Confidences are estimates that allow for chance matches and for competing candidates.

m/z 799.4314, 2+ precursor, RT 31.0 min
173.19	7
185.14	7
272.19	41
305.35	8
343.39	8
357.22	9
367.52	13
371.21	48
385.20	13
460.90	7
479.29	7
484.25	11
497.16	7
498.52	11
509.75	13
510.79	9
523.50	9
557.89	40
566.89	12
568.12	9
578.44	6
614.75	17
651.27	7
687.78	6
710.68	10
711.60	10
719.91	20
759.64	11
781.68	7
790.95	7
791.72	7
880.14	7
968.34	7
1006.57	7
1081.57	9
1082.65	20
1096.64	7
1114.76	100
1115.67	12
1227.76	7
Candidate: TAVVIPPSGERADSAK
Chance of being right: 0.90
Lower-ranked matches: none found
Modified residues: none
Molecular formula: C68H116N20O24
Monoisotopic mass: 1596.8471 Da
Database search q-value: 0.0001
Neutral mass: 1596.848 Da
Peak assignments:
mz,ion
305.35,y3+
460.90,y9++
509.75,y10++
1114.76,y11+
557.89,y11++
1227.76,y12+
614.75,y12++
173.19,b2+
272.19,b3+
371.21,b4+
484.25,b5+
1096.64,y11-H2O+
343.39,a4+
1115.67,y11+ 13C

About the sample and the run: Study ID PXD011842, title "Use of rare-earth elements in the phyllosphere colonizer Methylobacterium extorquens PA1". The sample analysed here came from Methylorubrum extorquens PA1. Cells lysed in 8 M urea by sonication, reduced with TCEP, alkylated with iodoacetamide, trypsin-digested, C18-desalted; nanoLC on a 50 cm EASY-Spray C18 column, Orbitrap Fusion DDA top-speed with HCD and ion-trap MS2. Sample conditions: strain: PA1; material: bacterial cells. Proteins were digested with trypsin. Precursors were fragmented using HCD; instrument: Orbitrap Fusion. Fragments were measured at unit resolution, so match them within 0.5 m/z.